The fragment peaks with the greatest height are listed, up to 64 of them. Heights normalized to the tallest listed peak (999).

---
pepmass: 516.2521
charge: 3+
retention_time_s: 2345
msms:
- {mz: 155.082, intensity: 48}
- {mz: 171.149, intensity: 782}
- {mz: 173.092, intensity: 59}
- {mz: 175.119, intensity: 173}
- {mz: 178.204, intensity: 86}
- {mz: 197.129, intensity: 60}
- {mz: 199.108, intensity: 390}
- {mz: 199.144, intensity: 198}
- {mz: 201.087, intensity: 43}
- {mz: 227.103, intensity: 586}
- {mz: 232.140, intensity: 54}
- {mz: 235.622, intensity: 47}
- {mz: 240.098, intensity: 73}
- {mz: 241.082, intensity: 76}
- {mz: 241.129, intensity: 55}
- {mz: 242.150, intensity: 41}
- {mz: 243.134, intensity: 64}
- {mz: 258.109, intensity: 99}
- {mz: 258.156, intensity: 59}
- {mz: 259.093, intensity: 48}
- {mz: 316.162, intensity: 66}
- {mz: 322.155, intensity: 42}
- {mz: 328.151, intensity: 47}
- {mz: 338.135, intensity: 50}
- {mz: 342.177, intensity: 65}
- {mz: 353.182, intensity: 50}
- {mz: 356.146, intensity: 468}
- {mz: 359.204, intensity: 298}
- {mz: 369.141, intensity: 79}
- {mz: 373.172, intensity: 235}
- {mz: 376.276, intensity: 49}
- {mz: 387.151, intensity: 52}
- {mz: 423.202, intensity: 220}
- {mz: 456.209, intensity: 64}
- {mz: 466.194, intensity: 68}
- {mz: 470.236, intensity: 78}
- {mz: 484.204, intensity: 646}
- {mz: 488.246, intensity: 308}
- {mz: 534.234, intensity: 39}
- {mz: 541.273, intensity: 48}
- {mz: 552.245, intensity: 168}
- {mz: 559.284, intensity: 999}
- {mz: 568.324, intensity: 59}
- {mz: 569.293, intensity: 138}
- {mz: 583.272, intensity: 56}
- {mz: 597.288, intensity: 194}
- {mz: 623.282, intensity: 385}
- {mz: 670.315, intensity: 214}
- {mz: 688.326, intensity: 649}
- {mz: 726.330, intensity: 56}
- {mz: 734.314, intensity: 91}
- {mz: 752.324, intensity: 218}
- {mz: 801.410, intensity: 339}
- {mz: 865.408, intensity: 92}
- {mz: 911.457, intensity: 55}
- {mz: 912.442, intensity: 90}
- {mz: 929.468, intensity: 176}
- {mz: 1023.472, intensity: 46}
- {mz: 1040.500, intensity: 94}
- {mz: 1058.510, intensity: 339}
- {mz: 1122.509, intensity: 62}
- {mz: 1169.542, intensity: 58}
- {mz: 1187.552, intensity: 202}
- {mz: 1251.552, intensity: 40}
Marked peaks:
175.12: y1 +R
322.16: y2 +M[Oxidation]
423.20: y3 +T
552.25: y4 +E
623.28: y5 +A
752.32: y6 +E
865.41: y7 +L
1122.51: y9 +EQ
1251.55: y10 +E
199.14: b2 +VV
258.16: y2-CH4SO
359.20: y3-CH4SO
488.25: y4-CH4SO
534.23: y4-H2O
559.28: y5-CH4SO
688.33: y6-CH4SO
734.31: y6-H2O
801.41: y7-CH4SO
929.47: y8-CH4SO
1058.51: y9-CH4SO
1187.55: y10-CH4SO
171.15: a2
338.14: PEE-H2O internal
356.15: PEE internal
369.14: EEQ-H2O internal
387.15: EEQ internal
484.20: PEEQ internal
597.29: PEEQL internal
726.33: PEEQLE internal
Leading candidate: VVPEEQLEAETM[Oxidation]R - 99%
Molecular formula: C64H107N17O25S
Precursor mass error: -0.0 ppm
Intensity explained: 69%
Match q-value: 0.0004
Measured neutral mass: 1545.734 Da
Stretches of unproven order: E5-Q6

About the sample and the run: The analysed material came from Mus musculus. Sample details: run type: fraction series; material: liver; genotype: Hlcs floxed; time: 24 h fasted; tmt mix: eGFP-injected control and iCre-injected Hlcs liver knockout; fraction: 7. Digestion: trypsin. Spectra were recorded on Orbitrap Fusion Lumos using HCD fragmentation.